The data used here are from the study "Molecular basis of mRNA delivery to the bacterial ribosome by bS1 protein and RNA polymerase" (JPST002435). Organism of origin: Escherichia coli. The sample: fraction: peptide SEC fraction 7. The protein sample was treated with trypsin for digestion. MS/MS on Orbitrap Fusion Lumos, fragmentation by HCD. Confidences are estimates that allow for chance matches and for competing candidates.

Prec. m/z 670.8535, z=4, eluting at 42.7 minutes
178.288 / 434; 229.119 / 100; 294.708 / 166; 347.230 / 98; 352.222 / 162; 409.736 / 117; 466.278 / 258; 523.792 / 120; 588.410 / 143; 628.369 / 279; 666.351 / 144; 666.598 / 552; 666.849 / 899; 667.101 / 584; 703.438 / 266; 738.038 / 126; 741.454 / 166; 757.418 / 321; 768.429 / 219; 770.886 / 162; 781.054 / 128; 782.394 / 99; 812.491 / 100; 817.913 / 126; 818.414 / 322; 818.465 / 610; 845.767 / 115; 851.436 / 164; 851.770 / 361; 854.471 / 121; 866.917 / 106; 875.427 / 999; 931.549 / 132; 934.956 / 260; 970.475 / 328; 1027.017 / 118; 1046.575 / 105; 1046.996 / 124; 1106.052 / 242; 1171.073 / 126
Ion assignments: 347.230 = y3 | 588.410 = y5 | 294.708 = y5²⁺ | 703.438 = y6 | 352.222 = y6²⁺ | 818.465 = y7 | 409.736 = y7²⁺ | 931.549 = y8 | 466.278 = y8²⁺ | 1046.575 = y9 | 523.792 = y9²⁺ | 770.886 = y14²⁺ | 934.956 = y17²⁺ | 970.475 = y18²⁺ | 1027.017 = y19²⁺ | 1106.052 = y21²⁺ | 818.414 = y23³⁺ | 851.436 = y24³⁺ | 628.369 = b6 | 741.454 = b7 | 812.491 = b8 | 782.394 = b15²⁺ | 817.913 = b16²⁺ | 875.427 = b17²⁺ | 1046.996 = b20²⁺ | 866.917 = b17-NH3²⁺ | 666.351 = prec-H2O⁴⁺ | 666.598 = prec-NH3⁴⁺ | 229.119 = int. DI | 666.849 = prec-NH3⁴⁺+i | 667.101 = prec-NH3⁴⁺+2i | 851.770 = y24³⁺+i
Candidate sequences:
#1 KVLESAIANAE(me)HNDGADIDDLKVTK | likely, 80%
Precursor neutral mass: 2679.385 Da